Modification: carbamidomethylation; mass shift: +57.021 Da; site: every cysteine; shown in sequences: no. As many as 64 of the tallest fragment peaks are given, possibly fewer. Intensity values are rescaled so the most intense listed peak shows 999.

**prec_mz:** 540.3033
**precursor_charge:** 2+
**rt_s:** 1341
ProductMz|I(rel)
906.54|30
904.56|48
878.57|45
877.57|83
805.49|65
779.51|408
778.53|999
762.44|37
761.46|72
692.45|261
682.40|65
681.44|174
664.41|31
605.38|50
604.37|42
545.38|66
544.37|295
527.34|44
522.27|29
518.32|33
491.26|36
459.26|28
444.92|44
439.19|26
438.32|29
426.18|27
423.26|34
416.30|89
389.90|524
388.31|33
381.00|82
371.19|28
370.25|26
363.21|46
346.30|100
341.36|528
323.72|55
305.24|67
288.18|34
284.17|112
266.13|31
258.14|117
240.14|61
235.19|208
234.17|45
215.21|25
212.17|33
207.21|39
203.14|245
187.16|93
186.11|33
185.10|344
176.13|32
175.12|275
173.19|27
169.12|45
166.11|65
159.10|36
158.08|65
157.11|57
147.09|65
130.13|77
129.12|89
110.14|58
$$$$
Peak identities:
y6	778.53
y5++	341.36
y6++	389.90
y6 iso1	779.51
b2-H2O	185.10
y4	544.37
y1 or a2	175.12
b2	203.14
y5	681.44
b3-H2O	284.17
y3	416.30
y7	877.57
y6-NH3	761.46
y4 iso1	545.38
y5 iso1	682.40
imm. H	110.14
y1-H2O	157.11
y7 iso1	878.57
y4-NH3	527.34
y6-NH3 iso1	762.44
y2	288.18
b5-H2O	518.32
Proposed peptide: TTVPHQQLR
Match confidence: near certain
Formula: C46H78N16O14; Share of listed intensity explained: 66%; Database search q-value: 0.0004; Source protein: Dynein heavy chain, putative (Tb03.27F10.490, Q57WX6); Protein's organism: Trypanosoma brucei; Measured neutral mass: 1078.592 Da

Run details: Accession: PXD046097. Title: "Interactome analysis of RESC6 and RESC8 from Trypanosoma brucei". The sample is from Trypanosoma brucei. The sample: strain: procyclic form 29-13; material: mitochondrial extract; extract: streptavidin pulldown of biotinylated proteins; genotype: parental (no TurboID). Enzymatic digestion was performed using trypsin. Acquisition details: instrument Orbitrap Fusion Lumos, fragmentation HCD. Fragment masses are of low resolution, good to about 0.5 m/z.